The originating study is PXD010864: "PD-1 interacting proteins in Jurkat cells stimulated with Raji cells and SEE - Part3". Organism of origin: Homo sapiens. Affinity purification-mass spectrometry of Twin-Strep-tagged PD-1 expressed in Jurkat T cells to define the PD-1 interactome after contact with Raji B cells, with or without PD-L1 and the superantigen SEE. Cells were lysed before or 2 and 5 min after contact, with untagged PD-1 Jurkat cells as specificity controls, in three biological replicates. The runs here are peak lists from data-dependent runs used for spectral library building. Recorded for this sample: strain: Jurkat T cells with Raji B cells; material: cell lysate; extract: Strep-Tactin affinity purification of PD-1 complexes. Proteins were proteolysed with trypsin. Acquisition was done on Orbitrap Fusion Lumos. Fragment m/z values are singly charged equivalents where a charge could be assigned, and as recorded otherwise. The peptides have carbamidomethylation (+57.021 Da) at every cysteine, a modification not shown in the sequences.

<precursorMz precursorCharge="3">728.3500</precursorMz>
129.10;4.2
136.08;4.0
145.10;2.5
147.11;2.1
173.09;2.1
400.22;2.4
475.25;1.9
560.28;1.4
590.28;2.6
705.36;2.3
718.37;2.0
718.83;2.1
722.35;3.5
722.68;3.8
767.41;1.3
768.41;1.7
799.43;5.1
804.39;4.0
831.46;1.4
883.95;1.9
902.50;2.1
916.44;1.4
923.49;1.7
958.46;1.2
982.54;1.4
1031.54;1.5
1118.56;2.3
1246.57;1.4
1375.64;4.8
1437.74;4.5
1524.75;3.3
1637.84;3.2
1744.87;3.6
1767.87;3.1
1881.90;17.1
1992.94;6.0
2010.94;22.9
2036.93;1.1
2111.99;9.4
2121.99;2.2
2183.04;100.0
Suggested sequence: no confident match
Neutral mass: 2182.028 Da